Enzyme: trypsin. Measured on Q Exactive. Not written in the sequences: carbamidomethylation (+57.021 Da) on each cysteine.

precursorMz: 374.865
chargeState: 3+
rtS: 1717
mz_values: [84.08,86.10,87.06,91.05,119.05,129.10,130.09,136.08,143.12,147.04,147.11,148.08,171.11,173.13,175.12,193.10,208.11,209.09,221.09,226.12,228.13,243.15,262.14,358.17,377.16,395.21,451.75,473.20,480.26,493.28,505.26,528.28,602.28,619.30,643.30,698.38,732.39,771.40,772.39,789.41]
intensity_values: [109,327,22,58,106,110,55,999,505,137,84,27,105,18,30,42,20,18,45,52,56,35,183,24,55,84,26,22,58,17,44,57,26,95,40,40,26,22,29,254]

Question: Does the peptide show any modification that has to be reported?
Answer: None.

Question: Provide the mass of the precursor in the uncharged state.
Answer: The neutral mass is 1121.573 Da, from (m/z − 1.00728) × 3.

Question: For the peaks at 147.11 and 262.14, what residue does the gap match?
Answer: Peak-to-peak difference 115.03; matches aspartate (D), residue mass 115.03.

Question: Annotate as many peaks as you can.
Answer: 147.11 y_1, 262.14 y_2, 377.16 y_3, 505.26 y_4, 619.30 y_5, 732.39 y_6, 789.41 y_7, 395.21 y_7^2, 451.75 y_8^2, 480.26 y_9^2, 221.09 b_2, 129.10 y_1-18, 130.09 y_1-17, 602.28 y_5-17, 771.40 y_7-18, 772.39 y_7-17, 193.10 a_2, 143.12 internal GI-28, 171.11 internal GI, 228.13 internal LN, 243.15 internal NK, 358.17 internal NKD, 473.20 internal NKDD, 84.08 immonium K-17, 86.10 immonium L/I, 87.06 immonium N, 136.08 immonium Y

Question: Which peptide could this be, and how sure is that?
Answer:
1. YGIGLNKDDK | firm, 99%

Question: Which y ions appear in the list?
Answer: y1, y2, y3, y4, y5, y6, y7, y8 and y9.

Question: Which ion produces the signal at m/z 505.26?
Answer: What appears at m/z 505.26 is y_4, namely the last 4 residues (KDDK), charge 1+.